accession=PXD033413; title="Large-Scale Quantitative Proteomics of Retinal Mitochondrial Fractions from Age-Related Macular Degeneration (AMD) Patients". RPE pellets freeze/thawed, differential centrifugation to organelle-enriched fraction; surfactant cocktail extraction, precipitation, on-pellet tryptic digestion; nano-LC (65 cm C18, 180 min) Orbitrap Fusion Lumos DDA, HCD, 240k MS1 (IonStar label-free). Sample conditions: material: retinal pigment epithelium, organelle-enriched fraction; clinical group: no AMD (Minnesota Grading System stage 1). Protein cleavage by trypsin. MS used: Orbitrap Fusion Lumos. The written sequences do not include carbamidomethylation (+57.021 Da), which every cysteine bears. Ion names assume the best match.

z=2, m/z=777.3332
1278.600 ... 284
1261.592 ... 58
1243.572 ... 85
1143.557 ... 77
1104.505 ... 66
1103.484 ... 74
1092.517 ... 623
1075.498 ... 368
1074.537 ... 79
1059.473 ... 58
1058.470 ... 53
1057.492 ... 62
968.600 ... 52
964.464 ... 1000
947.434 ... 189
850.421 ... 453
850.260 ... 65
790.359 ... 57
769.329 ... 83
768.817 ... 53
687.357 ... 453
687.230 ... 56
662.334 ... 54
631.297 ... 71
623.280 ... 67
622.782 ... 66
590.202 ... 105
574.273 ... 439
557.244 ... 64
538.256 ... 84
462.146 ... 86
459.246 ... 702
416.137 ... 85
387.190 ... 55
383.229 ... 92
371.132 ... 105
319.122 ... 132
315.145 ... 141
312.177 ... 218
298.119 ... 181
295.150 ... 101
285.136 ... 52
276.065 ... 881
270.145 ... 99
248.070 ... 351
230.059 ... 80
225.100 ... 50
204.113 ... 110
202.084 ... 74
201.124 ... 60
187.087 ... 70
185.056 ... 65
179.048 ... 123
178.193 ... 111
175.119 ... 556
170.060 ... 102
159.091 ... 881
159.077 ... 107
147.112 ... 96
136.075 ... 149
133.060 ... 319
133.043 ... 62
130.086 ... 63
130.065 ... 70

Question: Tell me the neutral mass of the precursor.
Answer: Result 1552.652 Da; calc: (m/z − 1.00728) × 2.

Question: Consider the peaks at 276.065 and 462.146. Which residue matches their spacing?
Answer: Observed difference: 186.081. Matching residue: tryptophan (W). Residue mass: 186.079.

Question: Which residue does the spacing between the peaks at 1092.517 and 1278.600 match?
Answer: Here the gap is 186.083, a match for tryptophan (W) with its residue mass of 186.079.

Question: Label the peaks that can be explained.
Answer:
175.119,y(1)
312.177,y(2)
459.246,y(3)
574.273,y(4)
687.357,y(5)
850.421,y(6)
964.464,y(7)
1092.517,y(8)
1278.600,y(9)
276.065,b(2)
462.146,b(3)
590.202,b(4)
295.150,y(2)-NH3
557.244,y(4)-NH3
947.434,y(7)-NH3
1075.498,y(8)-NH3
538.256,y(8)-NH3^2
631.297,y(9)-NH3^2
248.070,a(2)
768.817,prec-NH3^2
285.136,internal FH
315.145,internal WQ
133.043,immonium C(cam)
136.075,immonium Y
159.091,immonium W

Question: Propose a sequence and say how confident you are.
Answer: N(+0.98)CWQNYLDFHR (0.99)

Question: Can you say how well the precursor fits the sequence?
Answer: Theory gives m/z 777.3332; the error is then +0.1 ppm.

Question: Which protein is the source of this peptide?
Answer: Cytochrome c oxidase subunit 6B1 (COX6B1, P14854), residues 29 to 39.